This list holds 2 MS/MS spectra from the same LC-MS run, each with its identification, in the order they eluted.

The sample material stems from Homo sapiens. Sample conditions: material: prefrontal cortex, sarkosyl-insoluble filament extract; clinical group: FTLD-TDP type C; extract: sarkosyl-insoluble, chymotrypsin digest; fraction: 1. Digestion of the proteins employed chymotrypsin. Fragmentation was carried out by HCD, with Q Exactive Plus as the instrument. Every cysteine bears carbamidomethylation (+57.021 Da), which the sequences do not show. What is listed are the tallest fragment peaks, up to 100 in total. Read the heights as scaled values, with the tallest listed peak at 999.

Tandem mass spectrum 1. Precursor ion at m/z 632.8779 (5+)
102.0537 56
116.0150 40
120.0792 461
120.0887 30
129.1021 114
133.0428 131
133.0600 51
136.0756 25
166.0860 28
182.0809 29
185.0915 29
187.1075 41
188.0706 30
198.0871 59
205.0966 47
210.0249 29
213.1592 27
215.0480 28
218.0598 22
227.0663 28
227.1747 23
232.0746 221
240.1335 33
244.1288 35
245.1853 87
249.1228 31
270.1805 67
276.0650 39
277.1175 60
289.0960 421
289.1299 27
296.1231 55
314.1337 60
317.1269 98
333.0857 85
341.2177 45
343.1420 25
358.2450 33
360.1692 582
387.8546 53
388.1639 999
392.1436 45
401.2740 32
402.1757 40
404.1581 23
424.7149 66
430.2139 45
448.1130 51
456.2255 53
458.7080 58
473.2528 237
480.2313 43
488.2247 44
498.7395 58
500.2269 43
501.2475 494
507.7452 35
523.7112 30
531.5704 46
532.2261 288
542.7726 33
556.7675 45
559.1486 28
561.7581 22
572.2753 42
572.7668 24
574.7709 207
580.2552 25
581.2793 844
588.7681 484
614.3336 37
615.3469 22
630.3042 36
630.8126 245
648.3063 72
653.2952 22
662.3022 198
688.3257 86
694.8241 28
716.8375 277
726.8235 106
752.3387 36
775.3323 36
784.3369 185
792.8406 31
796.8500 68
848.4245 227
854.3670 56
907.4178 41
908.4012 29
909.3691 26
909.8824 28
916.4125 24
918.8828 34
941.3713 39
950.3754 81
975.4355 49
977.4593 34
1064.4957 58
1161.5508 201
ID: KDSAQRDDM(ox)IFEDCGDVPSEPKERGDF via the M+1 peak 0.99
Formula: C130H199N37O51S2
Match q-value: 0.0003
Protein: Sodium/potassium-transporting ATPase subunit beta-1 (ATP1B1, P05026)
Protein's organism: Homo sapiens
Residues whose order the peaks leave open: K1-D2, S3-D8, P21-D26
Fragment ions: 102.0537 = imm E; 120.0792 = imm F; 133.0428 = imm C(cam); 166.0860 = y1+; 185.0915 = internal PS; 218.0598 = internal CG; 244.1288 = b2+; 249.1228 = internal FE-CO; 276.0650 = internal DC; 277.1175 = internal FE; 314.1337 = b3-NH3+; 333.0857 = internal DCG; 387.8546 = y10+++; 392.1436 = internal FED; 424.7149 = y7++; 448.1130 = internal DCGD; 458.7080 = b8++; 480.2313 = y8-H2O++; 523.7112 = b9-NH3++; 531.5704 = y14+++; 532.2261 = b9++; 572.2753 = y10-H2O++; 572.7668 = y10-NH3++; 580.2552 = b10-NH3++; 581.2793 = y10++; 588.7681 = b10++; 630.8126 = y11++; 653.2952 = b11-H2O++; 662.3022 = b11++; 688.3257 = y12++; 716.8375 = y13++; 726.8235 = b12++; 775.3323 = b13-H2O++; 784.3369 = b13++; 796.8500 = y14++; 848.4245 = y7+; 854.3670 = y15++; 909.8824 = y16-H2O++; 916.4125 = b8+; 918.8828 = y16++; 941.3713 = b16-H2O++; 950.3754 = b16++; 977.4593 = y8+; 1064.4957 = y9+; 1161.5508 = y10+

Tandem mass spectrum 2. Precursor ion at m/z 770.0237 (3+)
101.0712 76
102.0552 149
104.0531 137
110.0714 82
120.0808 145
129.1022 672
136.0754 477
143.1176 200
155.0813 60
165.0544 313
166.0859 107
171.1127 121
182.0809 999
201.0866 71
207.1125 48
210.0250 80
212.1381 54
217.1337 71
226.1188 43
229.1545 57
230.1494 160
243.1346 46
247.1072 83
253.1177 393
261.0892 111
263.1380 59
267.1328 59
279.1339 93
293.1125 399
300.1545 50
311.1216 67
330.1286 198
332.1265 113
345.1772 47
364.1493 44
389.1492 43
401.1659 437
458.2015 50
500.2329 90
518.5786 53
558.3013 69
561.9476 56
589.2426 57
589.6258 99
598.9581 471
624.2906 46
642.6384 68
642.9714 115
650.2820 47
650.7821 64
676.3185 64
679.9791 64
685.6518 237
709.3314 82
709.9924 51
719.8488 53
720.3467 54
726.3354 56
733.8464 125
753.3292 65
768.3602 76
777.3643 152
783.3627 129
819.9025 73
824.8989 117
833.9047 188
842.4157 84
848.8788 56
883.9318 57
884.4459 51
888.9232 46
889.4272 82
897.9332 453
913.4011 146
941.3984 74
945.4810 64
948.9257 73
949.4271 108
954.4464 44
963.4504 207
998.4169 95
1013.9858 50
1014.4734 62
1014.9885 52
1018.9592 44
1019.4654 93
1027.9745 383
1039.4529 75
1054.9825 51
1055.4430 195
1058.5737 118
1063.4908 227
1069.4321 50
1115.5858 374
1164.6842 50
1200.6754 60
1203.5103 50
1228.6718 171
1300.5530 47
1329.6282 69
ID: TKDEDVQRDLEHSLQMEAY via the M+1 peak 0.99
Formula: C96H151N27O37S
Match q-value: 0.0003
Protein: Serine/threonine-protein kinase MRCK beta (CDC42BPB, Q9Y5S2)
Protein's organism: Homo sapiens
Residues whose order the peaks leave open: T1-K2, E4-D5, V6-E11
Fragment ions: 101.0712 = imm Q; 102.0552 = imm E; 104.0531 = imm M; 110.0714 = imm H; 136.0754 = imm Y; 182.0809 = y1+; 212.1381 = b2-H2O+; 230.1494 = b2+; 253.1177 = y2+; 332.1265 = internal MEA; 345.1772 = b3+; 364.1493 = y3-H2O+; 389.1492 = internal QME; 589.2426 = b5+; 733.8464 = b12++; 768.3602 = b13-H2O++; 777.3643 = b13++; 824.8989 = b14-H2O++; 833.9047 = b14++; 888.9232 = b15-H2O++; 889.4272 = b15-NH3++; 897.9332 = b15++; 963.4504 = b16++; 1019.4654 = b17-NH3++; 1027.9745 = b17++; 1039.4529 = y17++; 1054.9825 = b18-NH3++; 1063.4908 = b18++; 1329.6282 = b11+